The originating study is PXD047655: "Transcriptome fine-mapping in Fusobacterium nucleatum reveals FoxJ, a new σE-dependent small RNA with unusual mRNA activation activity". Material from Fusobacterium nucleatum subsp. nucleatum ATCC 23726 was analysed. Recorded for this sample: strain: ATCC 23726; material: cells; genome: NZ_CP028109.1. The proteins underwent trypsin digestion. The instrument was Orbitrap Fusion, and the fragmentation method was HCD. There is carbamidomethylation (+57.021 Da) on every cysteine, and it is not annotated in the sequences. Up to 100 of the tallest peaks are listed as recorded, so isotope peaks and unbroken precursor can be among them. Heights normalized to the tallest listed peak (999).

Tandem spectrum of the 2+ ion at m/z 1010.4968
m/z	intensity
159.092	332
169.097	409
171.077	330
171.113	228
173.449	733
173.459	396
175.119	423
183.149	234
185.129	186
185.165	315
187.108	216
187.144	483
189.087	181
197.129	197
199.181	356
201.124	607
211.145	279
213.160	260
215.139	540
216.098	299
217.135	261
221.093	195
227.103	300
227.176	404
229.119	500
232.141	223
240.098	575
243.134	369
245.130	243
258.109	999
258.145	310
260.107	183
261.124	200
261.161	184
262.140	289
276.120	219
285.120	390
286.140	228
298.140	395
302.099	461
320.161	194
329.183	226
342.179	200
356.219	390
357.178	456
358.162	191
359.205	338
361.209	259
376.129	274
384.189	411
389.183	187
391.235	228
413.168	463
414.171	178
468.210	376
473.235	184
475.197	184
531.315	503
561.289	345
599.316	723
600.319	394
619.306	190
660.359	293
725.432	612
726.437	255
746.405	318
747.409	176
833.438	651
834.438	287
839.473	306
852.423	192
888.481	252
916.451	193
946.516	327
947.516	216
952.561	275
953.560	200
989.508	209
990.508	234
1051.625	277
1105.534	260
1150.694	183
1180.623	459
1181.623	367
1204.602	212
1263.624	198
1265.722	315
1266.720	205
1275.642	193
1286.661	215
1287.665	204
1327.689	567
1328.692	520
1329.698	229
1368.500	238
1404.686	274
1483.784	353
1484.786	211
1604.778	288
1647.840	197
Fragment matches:
  175.119 y1+
  199.181 a2+
  227.176 b2+
  356.219 b3+
  384.189 y3-NH3+
  599.316 y5+
  600.319 y5+ isotope
  990.508 y8+
  1105.534 y9+
  1204.602 y10+
  1275.642 y11+
  1404.686 y12+
Proposed peptides:
  ILELM(ox)EAVDN(deam)YIPTPER	probable, 85%
  none of these	unlikely, 15%
Modifications: oxidation on M5 and deamidation on N10; Monoisotopic mass: 2018.9871 Da; Matched intensity: 13%; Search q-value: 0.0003; Taxon: Fusobacterium nucleatum; Residues whose order the peaks leave open: L4-M5, N10-I12, P13-E16